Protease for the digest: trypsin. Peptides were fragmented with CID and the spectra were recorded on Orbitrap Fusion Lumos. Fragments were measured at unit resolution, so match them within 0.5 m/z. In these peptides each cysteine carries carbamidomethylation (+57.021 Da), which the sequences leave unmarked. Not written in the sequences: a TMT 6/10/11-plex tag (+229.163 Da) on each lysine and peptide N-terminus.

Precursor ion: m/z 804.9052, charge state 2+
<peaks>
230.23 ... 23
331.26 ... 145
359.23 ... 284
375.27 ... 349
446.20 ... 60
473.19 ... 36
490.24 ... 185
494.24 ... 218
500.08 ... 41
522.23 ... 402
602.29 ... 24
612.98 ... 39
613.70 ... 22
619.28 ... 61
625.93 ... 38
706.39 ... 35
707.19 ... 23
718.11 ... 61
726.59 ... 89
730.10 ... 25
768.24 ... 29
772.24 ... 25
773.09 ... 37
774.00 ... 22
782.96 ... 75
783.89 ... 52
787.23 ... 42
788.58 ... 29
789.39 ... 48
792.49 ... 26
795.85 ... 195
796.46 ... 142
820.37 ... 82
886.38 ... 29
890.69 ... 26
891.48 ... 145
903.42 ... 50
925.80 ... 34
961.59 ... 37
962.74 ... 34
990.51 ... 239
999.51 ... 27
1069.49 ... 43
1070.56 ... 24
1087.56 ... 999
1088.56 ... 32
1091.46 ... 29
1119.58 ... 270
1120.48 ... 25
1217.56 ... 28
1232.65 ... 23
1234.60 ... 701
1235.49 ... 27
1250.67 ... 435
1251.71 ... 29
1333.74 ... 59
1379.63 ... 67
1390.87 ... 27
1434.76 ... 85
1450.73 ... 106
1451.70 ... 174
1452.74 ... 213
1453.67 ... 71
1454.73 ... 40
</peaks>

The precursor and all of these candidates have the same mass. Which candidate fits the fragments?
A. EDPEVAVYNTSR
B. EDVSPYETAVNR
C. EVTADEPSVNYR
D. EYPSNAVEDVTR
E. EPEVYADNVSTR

The peptide is EYPSNAVEDVTR (D).

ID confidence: firm
Fragment annotation: y3 at 375.27; y4 at 490.24; y7 at 789.39; y8 at 903.42; y10 at 1087.56; y11 at 1250.67; y11^2+ at 625.93; b1 at 359.23; b2 at 522.23; b4 at 706.39; b5 at 820.37; b6 at 891.48; b8 at 1119.58; b9 at 1234.60; b10 at 1333.74; b11 at 1434.76; y4-NH3 at 473.19; y8-NH3 at 886.38; y10-H2O at 1069.49; y11-H2O at 1232.65; b9-NH3 at 1217.56; a1 at 331.26; a2 at 494.24; a5 at 792.49; y9 or b7 at 990.51; precursor-H2O^2+ at 795.85; y10 M+1 at 1088.56; b8 M+1 at 1120.48; b9 M+1 at 1235.49; y11 M+1 at 1251.71